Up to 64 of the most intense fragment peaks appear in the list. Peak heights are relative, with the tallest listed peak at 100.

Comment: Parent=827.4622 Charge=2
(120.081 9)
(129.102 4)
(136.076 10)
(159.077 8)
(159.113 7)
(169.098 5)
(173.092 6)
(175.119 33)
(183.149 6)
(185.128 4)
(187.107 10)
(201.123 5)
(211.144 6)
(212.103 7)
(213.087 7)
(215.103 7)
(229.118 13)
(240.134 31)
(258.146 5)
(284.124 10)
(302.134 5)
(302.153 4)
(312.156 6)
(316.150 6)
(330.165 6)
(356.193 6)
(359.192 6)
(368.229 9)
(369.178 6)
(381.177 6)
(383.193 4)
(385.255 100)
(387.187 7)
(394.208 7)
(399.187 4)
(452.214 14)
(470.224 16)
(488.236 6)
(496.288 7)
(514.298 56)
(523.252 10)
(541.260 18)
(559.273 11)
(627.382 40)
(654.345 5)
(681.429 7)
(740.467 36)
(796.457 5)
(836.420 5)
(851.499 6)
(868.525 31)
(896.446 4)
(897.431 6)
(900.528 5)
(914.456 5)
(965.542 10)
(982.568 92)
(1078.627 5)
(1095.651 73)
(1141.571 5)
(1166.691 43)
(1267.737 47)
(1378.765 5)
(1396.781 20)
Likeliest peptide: ASVETALNQLLEPIR, probability 99%
Precursor mass error: +0.1 ppm; Taxon: Dicentrarchus labrax
Matched peaks:
  159.077 b2
  159.113 internal SV-CO
  169.098 internal SV-H2O
  173.092 internal TA
  175.119 y1
  183.149 internal PI-CO
  185.128 internal AL
  187.107 internal SV
  201.123 internal VE-CO
  211.144 internal PI
  229.118 internal VE
  240.134 b3-H2O
  258.146 b3
  284.124 internal ETA-H2O
  302.134 internal ETA
  312.156 internal VET-H2O
  316.150 internal SVE
  330.165 internal VET
  356.193 internal LNQ
  359.192 a4
  368.229 y3-NH3
  369.178 b4-H2O
  385.255 y3
  387.187 b4
  470.224 b5-H2O
  488.236 b5
  496.288 y4-H2O
  514.298 y4
  541.260 b6-H2O
  559.273 b6
  627.382 y5
  654.345 b7-H2O
  740.467 y6
  851.499 y7-NH3
  868.525 y7
  896.446 b9-H2O
  897.431 b9-NH3
  914.456 b9
  965.542 y8-NH3
  982.568 y8
  1078.627 y9-NH3
  1095.651 y9
  1166.691 y10
  1267.737 y11
  1378.765 y12-H2O
  1396.781 y12

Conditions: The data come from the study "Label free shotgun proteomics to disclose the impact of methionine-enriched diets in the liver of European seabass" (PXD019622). Biological source: Dicentrarchus labrax. Experimental condition: material: liver; time: 85 days of feeding. Cleavage enzyme: trypsin. Source instrument: Q Exactive.